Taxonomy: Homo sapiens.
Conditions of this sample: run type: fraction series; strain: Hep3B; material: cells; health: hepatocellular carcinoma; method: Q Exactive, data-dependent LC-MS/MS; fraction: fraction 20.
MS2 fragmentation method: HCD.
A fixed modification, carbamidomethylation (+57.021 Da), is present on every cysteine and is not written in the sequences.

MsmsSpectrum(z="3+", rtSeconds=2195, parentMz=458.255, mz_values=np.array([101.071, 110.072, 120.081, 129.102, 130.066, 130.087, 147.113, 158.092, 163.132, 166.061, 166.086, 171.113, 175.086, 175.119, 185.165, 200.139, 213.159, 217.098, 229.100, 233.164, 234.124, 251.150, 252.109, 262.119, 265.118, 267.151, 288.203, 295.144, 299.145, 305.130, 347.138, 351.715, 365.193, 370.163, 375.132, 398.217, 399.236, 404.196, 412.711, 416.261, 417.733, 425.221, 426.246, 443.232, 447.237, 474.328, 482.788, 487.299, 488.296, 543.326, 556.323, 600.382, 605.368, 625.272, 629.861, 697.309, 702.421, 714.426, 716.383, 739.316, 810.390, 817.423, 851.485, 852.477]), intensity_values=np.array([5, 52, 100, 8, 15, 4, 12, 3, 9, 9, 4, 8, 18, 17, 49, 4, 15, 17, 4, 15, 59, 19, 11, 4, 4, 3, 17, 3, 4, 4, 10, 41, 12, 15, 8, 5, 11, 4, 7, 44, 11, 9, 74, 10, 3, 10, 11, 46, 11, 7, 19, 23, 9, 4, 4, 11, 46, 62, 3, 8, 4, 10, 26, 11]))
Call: NFFIHNLAQLR
Confidence: firm
PTMs: none
Elemental formula: C64H97N19O15
Calculated monoisotopic mass: 1371.7412 Da
Intensity explained: 59%
Bond coverage: 10 of 10
Protein: Phosphatidylinositol 4-phosphate 3-kinase C2 domain-containing subunit alpha (PIK3C2A, O00443)
Position in protein: 1387-1397
Organism: Homo sapiens
Stretches of unproven order: none
Explained peaks: imm. F at 120.081, y7^2+ at 426.246, y6 at 714.426, a2 at 234.124, imm. H at 110.072, y4 at 487.299, y3 at 416.261, y7 at 851.485, y5 at 600.382, internal IH at 251.150, y9^2+ at 556.323, y1 at 175.119, y2 at 288.203, internal IHN at 365.193, y3-NH3 at 399.236, y7-NH3^2+ at 417.733, internal HN at 252.109, y8^2+ at 482.788, imm. Q at 101.071, internal FIH at 398.217, b2 at 262.119, y10^2+ at 629.861, y1-NH3 at 158.092, internal FF-CO at 267.151, internal FF at 295.144